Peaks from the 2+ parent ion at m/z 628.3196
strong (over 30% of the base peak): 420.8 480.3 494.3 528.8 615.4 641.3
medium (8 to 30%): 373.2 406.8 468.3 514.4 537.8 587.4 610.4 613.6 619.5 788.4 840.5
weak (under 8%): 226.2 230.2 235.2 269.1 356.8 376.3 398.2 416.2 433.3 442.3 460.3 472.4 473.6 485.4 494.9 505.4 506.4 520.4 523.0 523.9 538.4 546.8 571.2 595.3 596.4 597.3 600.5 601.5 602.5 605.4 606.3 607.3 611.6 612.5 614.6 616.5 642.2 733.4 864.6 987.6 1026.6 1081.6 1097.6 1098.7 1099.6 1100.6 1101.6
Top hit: [+229.1629]-THFPQFSY
Est. probability: 0.98
Mods: a TMT 6/10/11-plex tag on the N-terminus
Formula: C58[13C]4H83N12[15N]O15
Theoretical neutral mass: 1254.6236 Da
Matched intensity: 68%
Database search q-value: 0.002
Source protein: RAC-beta serine/threonine-protein kinase (AKT2, P31751)
Location: 468-475
Taxon: Homo sapiens
Measured neutral mass: 1254.625 Da
Peptide ends: one end was not made by the enzyme
Assignments:
ion	m/z
y2+	269.1
y3+	416.2
y5+	641.3
y6+	788.4
b2+	468.3
b3+	615.4
b5+	840.5
b5++	420.8
b6+	987.6
b6++	494.3
b7++	537.8
y3-H2O+	398.2
b7-H2O++	528.8
a3+	587.4
p-H2O++	619.5
b3+ M+1	616.5
y5+ M+1	642.2

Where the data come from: Source species: Homo sapiens. Conditions of this sample: run type: fraction series; strain: Jurkat; material: cells; health: T-cell acute lymphoblastic leukemia cell line; time: 4 hours; tmt channels: vehicle (DMSO) x3, ALV1 1 µM, ALV2 1 µM; fraction: 11. Proteins were subjected to digestion with trypsin. Setup: Orbitrap Fusion Lumos, CID. Fragment m/z values are accurate only to about 0.5.